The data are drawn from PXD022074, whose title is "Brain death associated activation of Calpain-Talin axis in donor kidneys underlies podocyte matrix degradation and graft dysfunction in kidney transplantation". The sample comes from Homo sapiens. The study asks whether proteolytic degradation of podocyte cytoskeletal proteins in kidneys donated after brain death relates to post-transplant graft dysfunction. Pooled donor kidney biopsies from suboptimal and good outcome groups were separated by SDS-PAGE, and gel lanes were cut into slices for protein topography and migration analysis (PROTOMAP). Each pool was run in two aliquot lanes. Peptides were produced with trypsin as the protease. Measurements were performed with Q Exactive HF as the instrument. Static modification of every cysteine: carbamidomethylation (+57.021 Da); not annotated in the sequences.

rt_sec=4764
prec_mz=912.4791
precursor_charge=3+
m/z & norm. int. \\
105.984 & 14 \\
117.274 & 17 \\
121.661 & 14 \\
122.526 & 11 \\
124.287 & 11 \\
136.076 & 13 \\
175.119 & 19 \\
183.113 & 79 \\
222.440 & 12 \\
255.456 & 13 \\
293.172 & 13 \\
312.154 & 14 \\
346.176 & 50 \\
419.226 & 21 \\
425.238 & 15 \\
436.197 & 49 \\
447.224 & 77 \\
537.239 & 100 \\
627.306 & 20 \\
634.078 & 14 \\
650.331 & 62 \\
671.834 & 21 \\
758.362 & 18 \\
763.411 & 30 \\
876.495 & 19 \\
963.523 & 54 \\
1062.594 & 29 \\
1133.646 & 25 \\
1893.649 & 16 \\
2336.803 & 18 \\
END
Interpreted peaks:
ion	m/z
y_1	175.119
y_3	436.197
y_4	537.239
y_5	650.331
y_6	763.411
y_7	876.495
y_8	963.523
y_9	1062.594
y_10	1133.646
b_2	183.113
b_3	346.176
b_4	447.224
b_7	758.362
a_4	419.226
int(PDV)	312.154
int(PDVL)	425.238
immonium Y	136.076
Candidate: (+26)-VGYTPDVLTDTTAELAVSLLLTTCR, 90%
Theoretical neutral mass: 2734.4099 Da | Precursor mass error: +2.0 ppm | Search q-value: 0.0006 | Neutral mass: 2734.415 Da | Residues the ladder does not order: V1-G2, P5-V7, L8-L15, T23-C24